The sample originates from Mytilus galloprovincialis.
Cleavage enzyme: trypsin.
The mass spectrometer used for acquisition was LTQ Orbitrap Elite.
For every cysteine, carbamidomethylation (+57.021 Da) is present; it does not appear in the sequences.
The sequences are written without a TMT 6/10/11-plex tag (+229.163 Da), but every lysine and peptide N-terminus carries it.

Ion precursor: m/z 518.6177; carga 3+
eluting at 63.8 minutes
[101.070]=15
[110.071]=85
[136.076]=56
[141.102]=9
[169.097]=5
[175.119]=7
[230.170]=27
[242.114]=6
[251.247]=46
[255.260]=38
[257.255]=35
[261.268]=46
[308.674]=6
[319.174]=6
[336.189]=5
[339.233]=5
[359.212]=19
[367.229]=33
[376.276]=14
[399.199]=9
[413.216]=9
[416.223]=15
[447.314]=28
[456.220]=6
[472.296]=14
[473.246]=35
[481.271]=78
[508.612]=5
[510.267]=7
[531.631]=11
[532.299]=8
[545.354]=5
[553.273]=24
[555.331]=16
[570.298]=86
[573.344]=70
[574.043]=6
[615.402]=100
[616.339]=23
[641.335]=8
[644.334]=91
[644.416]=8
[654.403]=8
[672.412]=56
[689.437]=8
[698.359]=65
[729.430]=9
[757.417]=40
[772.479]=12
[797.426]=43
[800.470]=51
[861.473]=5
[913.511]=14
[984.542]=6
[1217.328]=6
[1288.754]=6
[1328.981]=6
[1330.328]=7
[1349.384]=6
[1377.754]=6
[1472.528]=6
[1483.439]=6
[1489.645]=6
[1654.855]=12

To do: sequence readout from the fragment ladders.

The precursor, m/z 518.6177 with charge state 3+, has neutral mass 1552.831 Da.

y ladder (C-terminus first), start = water + proton (19.018):
y1 175.119: +156.101 = R
y3 319.174: +144.055 = a mass that would fit G + S
y4 416.223: +97.049 = P
y5 473.246: +57.023 = G
y6 570.298: +97.052 = P
y7 641.335: +71.037 = A
y8 698.359: +57.024 = G
y9 797.426: +99.067 = V
MH+ exceeds the last y ion by 756.41, corresponding to an unread stretch

b fragments, read from the N-terminus, starting with one proton (1.007):
b1 367.229: +366.222 = H with the terminal +229.16
b2 481.271: +114.042 = N
b3 644.334: +163.063 = Y
b4 757.417: +113.083 = L/I
b? 913.511: +156.094 = a mass that would fit R, or G + V
b? 984.542: +71.031 = A

What the steps support is HNYLVGAPGP(144.055 Da)R; they leave the rest open. Each L may be isoleucine.

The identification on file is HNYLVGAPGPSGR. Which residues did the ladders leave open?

144.055 Da is SG, whose residues add up to 144.053.
Peptide mass: 1552.831 Da (calculated).

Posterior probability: 0.99
Explained peaks:
ion	m/z
y1	175.119
y3	319.174
y4	416.223
y5	473.246
y6	570.298
y7	641.335
y8	698.359
y9	797.426
b1	367.229
b2	481.271
b3	644.334
b4	757.417
b6	913.511
b7	984.542
y4-NH3	399.199
y5-NH3	456.220
y6-NH3	553.273
b8-H2O++	532.299
a1	339.233
a3	616.339
int(AP-CO)	141.102
int(AP)	169.097
int(GPS)	242.114
imm H	110.071
imm Y	136.076
intact tag	230.170
Likely also present: EITVQHPAAK (3+, m/z 517.98): y1 376.276, y2 447.314, b2 472.296, b3 573.344, y4 615.402, b4 672.412, b5 800.470